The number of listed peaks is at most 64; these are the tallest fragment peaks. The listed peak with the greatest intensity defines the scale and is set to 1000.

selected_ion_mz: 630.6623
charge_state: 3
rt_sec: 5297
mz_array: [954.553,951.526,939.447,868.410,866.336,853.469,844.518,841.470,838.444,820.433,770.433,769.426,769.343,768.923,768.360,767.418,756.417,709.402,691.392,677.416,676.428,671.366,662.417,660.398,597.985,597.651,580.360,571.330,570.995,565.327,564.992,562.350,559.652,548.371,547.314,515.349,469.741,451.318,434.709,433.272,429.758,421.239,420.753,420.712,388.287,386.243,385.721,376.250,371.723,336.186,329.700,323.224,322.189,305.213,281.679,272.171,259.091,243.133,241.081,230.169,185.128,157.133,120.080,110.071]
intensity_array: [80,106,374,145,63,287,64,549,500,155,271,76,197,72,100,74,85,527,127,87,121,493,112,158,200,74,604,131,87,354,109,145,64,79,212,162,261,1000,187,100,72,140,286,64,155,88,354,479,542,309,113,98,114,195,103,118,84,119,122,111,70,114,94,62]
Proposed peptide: [TMTpro]-APS[Phospho]EVAIEEEK[TMTpro]
Chance of being right: 98%
Competing matches: -
PTMs: a TMTpro tag on the N-terminus, phosphorylation on S3 and a TMTpro tag on K11 | Formula: C67[13C]14H135N14[15N]4O30P | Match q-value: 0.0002 | Observed mass: 1888.965 Da | Stretches of unproven order: P2-E4
Annotation:
157.133 → int AI-CO
185.128 → int AI
241.081 → int EE-H2O
243.133 → int IE
259.091 → int EE
281.679 → y2-H2O 2+
305.213 → intact tag
376.250 → b1
451.318 → y1
562.350 → y2-H2O
580.360 → y2
671.366 → b4-H3PO4
691.392 → y3-H2O
709.402 → y3
769.343 → b4
770.433 → b5-H3PO4
820.433 → y4-H2O
838.444 → y4
841.470 → b6-H3PO4
868.410 → b5
939.447 → b6
951.526 → y5
954.553 → b7-H3PO4

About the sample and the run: Conditions of this sample: fraction: 1. Proteins were subjected to digestion with trypsin. Method used for fragmentation: HCD.